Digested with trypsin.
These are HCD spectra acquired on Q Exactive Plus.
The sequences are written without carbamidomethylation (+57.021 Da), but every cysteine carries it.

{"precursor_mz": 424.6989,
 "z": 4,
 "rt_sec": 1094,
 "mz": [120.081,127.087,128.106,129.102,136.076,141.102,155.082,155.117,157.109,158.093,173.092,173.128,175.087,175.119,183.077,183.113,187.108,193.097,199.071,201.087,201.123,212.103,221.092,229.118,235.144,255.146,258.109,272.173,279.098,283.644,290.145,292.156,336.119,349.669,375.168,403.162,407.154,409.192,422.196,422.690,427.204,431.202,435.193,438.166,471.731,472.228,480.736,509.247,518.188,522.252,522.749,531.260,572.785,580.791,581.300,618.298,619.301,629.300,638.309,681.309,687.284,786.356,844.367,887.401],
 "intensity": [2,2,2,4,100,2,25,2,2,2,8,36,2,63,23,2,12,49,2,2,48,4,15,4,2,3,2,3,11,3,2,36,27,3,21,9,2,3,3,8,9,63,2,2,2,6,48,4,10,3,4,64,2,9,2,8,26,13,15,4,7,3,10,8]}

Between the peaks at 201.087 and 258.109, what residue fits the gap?
The difference is 57.022, which corresponds to glycine (G), residue mass 57.021.

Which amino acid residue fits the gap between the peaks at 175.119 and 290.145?
Here the gap is 115.026, a match for aspartate (D) with its residue mass of 115.027.

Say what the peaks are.
175.119 → y1+
290.145 → y2+
427.204 → y3+
292.156 → y4++
349.669 → y5++
431.202 → y6++
480.736 → y7++
531.260 → y8++
580.791 → y9++
638.309 → y10++
201.087 → b2+
258.109 → b3+
157.109 → y1-H2O+
158.093 → y1-NH3+
409.192 → y3-H2O+
283.644 → y4-NH3++
681.309 → y5-NH3+
844.367 → y6-NH3+
422.196 → y6-H2O++
422.690 → y6-NH3++
471.731 → y7-H2O++
522.252 → y8-H2O++
522.749 → y8-NH3++
629.300 → y10-H2O++
183.077 → b2-H2O+
403.162 → b4-H2O+
518.188 → b5-H2O+
173.092 → a2+
173.128 → internal VT-CO
183.113 → internal VT-H2O
193.097 → internal GY-CO
201.123 → internal VT
221.092 → internal GY
279.098 → internal YD
336.119 → internal GYD
407.154 → internal AGYD
136.076 → Y immonium

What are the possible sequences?
1) EAGYDVTVYDRHDR, probability 0.99

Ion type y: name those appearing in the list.
y1, y2, y3, y4, y5, y6, y7, y8, y9 and y10.